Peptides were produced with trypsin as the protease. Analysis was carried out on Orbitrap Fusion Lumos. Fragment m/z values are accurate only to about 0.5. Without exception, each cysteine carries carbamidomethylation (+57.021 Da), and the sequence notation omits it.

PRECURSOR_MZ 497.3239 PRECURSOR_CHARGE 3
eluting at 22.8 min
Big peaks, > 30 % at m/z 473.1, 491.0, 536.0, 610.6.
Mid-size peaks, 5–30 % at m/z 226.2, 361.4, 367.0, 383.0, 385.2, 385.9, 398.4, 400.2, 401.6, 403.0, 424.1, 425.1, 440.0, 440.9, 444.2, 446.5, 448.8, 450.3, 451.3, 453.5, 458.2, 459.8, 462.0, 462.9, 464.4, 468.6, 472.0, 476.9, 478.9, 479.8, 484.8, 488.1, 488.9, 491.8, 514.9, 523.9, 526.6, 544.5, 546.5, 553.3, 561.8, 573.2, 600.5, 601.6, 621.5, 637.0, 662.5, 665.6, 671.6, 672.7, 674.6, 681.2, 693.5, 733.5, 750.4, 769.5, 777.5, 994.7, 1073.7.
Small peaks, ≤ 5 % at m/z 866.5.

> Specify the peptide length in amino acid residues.
Length: 14 residues.

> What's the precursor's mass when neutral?
M = (m/z − 1.00728) × 3 = 1488.950 Da.

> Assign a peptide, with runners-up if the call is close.
AAKPKPKPKTPKAK (prob. 0.99)

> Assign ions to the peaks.
b7(2+) = 361.4, y7(2+) = 385.2, b12(3+) or y4-H2O = 425.1, y12(3+) = 450.3, y5 = 544.5, y10(2+) = 561.8, y11-H2O(2+) = 601.6, y11(2+) = 610.6, b12(2+) = 637.0, y12(2+) = 674.6, y7 = 769.5, y9 = 994.7

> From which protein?
Histone H1.2-like (LOC110088264, A0A6J0V3M5), residues 202 to 215.

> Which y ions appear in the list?
y5, y7, y9, y10, y11 and y12.

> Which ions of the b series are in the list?
b7 and b12.